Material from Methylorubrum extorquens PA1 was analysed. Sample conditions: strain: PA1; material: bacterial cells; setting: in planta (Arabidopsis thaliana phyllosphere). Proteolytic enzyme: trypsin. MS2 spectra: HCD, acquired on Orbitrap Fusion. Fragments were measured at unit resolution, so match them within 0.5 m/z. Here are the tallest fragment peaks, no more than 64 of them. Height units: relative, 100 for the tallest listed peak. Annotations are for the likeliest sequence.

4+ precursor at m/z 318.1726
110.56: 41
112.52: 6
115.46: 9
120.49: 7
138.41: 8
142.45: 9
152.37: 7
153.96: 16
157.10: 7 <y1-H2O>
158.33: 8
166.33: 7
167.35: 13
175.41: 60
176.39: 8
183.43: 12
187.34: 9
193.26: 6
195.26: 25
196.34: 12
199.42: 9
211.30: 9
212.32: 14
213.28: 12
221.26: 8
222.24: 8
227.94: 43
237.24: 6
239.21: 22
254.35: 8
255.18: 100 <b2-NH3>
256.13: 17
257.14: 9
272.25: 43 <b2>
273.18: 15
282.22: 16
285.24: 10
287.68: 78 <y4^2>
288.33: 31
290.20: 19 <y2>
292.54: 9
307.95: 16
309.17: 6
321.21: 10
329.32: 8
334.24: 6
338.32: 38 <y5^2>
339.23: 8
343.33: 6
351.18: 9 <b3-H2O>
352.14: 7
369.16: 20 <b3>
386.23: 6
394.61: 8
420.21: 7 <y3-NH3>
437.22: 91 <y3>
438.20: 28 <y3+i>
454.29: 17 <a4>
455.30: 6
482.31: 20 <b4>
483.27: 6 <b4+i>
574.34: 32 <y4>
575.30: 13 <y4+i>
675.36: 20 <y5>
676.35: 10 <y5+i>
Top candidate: DRPLLTHFDR, probability 0.99
Modifications: none | Elemental formula: C56H88N18O16 | Calculated mass: 1268.6626 Da | Precursor error: -1.0 ppm | Share of listed intensity explained: 48% | Bond coverage: 7 of 9 | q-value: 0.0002 | Observed mass: 1268.661 Da | Order taken from the database: D1-R2, D9-R10